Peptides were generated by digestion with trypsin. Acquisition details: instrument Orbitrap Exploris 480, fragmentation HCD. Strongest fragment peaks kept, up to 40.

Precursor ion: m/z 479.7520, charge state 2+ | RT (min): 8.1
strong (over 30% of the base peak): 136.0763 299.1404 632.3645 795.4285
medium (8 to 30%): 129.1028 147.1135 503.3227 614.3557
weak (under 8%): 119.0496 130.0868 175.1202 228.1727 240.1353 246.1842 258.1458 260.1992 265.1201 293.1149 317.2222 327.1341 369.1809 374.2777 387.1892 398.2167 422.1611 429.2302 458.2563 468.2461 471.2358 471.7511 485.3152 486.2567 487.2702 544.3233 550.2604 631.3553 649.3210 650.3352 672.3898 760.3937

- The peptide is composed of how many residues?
  It contains 7 residues.

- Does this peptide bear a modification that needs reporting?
  Modifications to report: none.

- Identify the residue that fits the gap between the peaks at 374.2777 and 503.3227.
  It works out to 129.0450, which fits glutamate (E) (residue mass 129.0426).

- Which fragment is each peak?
  147.1135	y1
246.1842	y2
374.2777	y3
503.3227	y4
632.3645	y5
795.4285	y6
398.2167	y6^2
327.1341	b2
129.1028	y1-H2O
130.0868	y1-NH3
228.1727	y2-H2O
485.3152	y4-H2O
614.3557	y5-H2O
299.1404	a2
471.2358	precursor-NH3^2
240.1353	EK-H2O internal
258.1458	EK internal
265.1201	YE-CO internal
293.1149	YE internal
369.1809	EEK-H2O internal
387.1892	EEK internal
422.1611	YEE internal
486.2567	EEKV internal
136.0763	imm Y

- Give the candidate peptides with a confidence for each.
  YYEEKVK
Estimated probability: 99%
Runners-up: none close

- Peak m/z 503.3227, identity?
  Peak at m/z 503.3227, assigned y4: the last 4 residues (EKVK), charge 1+.

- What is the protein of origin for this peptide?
  Uncharacterized protein (GFC01_08750, A0A6N7IS21, Desulfofundulus thermobenzoicus), residues 123 to 129; number of other genes with the same peptide: 1.